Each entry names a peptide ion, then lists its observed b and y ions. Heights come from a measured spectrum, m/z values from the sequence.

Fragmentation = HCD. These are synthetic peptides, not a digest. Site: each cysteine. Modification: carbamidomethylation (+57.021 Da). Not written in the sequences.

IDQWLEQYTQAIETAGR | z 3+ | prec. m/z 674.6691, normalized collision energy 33
175.119, 15 (y1); 229.118, 18 (b2); 232.140, 14 (y2); 303.178, 16 (y3); 323.680, 1 (y6 2+);
357.177, 39 (b3); 404.225, 52 (y4); 533.268, 100 (y5); 543.256, 31 (b4); 646.352, 84 (y6);
656.340, 17 (b5); 717.389, 94 (y7); 785.383, 11 (b6); 845.448, 53 (y8); 913.441, 14 (b7);
946.495, 41 (y9); 1076.505, 6 (b8); 1109.559, 17 (y10); 1237.617, 5 (y11); 1366.660, 8 (y12);
1376.648, 2 (b11); 1479.744, 3 (y13)

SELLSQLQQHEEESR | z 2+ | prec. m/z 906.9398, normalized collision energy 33
175.119, 20 (y1); 217.082, 100 (b2); 262.151, 28 (y2); 330.166, 98 (b3); 391.194, 12 (y3);
443.250, 17 (b4); 520.236, 20 (y4); 530.282, 5 (b5); 642.302, 2 (y10 2+); 649.279, 22 (y5);
658.341, 5 (b6); 685.818, 9 (y11 2+); 742.360, 5 (y12 2+); 771.425, 6 (b7); 786.338, 39 (y6);
798.902, 2 (y13 2+); 914.396, 24 (y7); 1042.455, 38 (y8); 1155.539, 28 (y9); 1283.597, 15 (y10);
1370.630, 30 (y11); 1483.714, 8 (y12)

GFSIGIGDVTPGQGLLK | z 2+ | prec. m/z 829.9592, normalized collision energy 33
147.113, 11 (y1); 205.097, 17 (b2); 260.197, 9 (y2); 292.129, 29 (b3); 373.281, 2 (y3);
405.213, 2 (b4); 430.302, 13 (y4); 462.235, 6 (b5); 558.361, 3 (y5); 575.319, 1 (b6);
615.382, 6 (y6); 712.435, 100 (y7); 747.367, 2 (b8); 813.483, 34 (y8); 912.551, 17 (y9);
1027.578, 15 (y10); 1084.600, 79 (y11); 1197.684, 14 (y12); 1254.705, 46 (y13); 1454.821, 2 (y15)

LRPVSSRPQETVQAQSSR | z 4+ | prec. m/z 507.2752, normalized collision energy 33
175.119, 18 (y1); 239.124, 2 (y4 2+); 262.151, 6 (y2); 270.192, 10 (b2); 274.643, 2 (y5 2+);
277.176, 4 (b5 2+); 338.672, 3 (y6 2+); 349.183, 47 (y3); 384.216, 3 (b10 3+); 398.743, 7 (b7 2+);
417.898, 6 (b11 3+); 466.314, 4 (b4); 477.242, 47 (y4); 511.299, 20 (b9 2+); 548.279, 73 (y5);
575.820, 55 (b10 2+); 626.344, 100 (b11 2+); 640.378, 5 (b6); 675.878, 68 (b12 2+); 676.337, 21 (y6);
739.907, 46 (b13 2+); 775.426, 15 (b14 2+); 839.455, 2 (b15 2+)